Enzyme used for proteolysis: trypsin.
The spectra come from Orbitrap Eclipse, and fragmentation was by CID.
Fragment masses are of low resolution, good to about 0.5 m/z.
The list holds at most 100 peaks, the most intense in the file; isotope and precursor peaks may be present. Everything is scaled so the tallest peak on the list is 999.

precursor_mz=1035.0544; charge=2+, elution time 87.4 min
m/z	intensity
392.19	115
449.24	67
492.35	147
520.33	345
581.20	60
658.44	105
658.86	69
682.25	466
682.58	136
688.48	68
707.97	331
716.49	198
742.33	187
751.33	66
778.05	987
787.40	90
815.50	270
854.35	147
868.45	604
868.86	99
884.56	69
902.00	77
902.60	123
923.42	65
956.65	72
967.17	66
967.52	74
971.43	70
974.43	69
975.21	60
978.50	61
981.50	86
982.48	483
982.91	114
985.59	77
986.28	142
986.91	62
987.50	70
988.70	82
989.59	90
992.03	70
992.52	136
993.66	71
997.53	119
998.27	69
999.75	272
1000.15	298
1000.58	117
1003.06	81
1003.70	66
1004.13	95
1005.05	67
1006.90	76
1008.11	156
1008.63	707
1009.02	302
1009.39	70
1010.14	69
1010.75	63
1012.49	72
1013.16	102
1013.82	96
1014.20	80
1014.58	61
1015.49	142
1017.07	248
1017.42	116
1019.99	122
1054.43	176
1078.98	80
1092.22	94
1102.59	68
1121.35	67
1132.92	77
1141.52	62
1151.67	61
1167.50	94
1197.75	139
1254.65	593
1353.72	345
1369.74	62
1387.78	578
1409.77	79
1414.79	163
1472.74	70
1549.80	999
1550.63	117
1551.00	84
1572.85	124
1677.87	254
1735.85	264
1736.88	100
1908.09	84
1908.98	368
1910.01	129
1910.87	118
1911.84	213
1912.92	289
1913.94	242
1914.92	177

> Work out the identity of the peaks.
581.20 = y4, 682.25 = y5, 854.35 = y7, 967.52 = y8, 1054.43 = y9, 1167.50 = y10, 1254.65 = y11, 1353.72 = y12, 1549.80 = y14, 1677.87 = y16, 392.19 = b1, 449.24 = b2, 520.33 = b3, 716.49 = b5, 815.50 = b6, 902.60 = b7, 1015.49 = b8, 1102.59 = b9, 1387.78 = b12, 884.56 = b7-H2O, 997.53 = b8-H2O, 1197.75 = b10-H2O, 1369.74 = b12-H2O, 492.35 = a3, 688.48 = a5, 1550.63 = y14 iso1

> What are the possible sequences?
[+304.2071]-SGAPVVSLSLGDTC[+57.0215]VFR - 99%

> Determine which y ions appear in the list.
y4, y5, y7, y8, y9, y10, y11, y12, y14 and y16.